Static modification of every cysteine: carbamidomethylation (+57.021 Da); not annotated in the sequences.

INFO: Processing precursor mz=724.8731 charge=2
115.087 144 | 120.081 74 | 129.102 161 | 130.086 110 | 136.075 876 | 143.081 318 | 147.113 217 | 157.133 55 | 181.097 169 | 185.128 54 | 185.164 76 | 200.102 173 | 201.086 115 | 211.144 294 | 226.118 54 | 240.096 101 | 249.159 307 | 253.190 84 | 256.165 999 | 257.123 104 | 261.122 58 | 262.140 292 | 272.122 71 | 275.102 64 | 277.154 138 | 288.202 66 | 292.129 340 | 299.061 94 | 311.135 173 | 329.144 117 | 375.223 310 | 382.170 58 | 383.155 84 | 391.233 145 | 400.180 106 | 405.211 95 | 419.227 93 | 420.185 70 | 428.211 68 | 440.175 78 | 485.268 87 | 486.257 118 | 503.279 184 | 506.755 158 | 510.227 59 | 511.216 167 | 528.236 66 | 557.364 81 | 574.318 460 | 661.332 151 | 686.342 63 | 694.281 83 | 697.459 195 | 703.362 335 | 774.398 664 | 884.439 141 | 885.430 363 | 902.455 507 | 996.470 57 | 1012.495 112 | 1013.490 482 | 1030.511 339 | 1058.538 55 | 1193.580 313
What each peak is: 147.113: y1 +K, 262.140: y2 +D, 375.223: y3 +L, 503.279: y4 +Q, 574.318: y5 +A, 703.362: y6 +E, 774.398: y7 +A, 902.455: y8 +Q, 1030.511: y9 +Q, 1193.580: y10 +Y, 143.081: b2 +AA, 256.165: b3 +L, 419.227: b4 +Y, 129.102: y1-H2O, 130.086: y1-NH3, 485.268: y4-H2O, 486.257: y4-NH3, 686.342: y6-NH3, 884.439: y8-H2O, 885.430: y8-NH3, 1012.495: y9-H2O, 1013.490: y9-NH3, 506.755: y9-H2O^2+, 115.087: a2, 391.233: a4, 157.133: internal AL-CO, 185.128: internal AL, 200.102: internal QA, 201.086: internal AE, 249.159: internal LY-CO, 257.123: internal QQ, 272.122: internal AEA, 277.154: internal LY, 292.129: internal YQ, 311.135: internal QAE-H2O, 329.144: internal QAE, 400.180: internal QAEA, 405.211: internal LYQ, 420.185: internal YQQ, 428.211: internal AQLD, 136.075: imm(Y)
Candidate sequences:
1) AALYQQAEAQLDK [99%]
Theoretical neutral mass: 1447.7307 Da
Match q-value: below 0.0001

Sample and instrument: Proteolytic enzyme: trypsin. For these measurements the instrument was Q Exactive and fragmentation was done by HCD.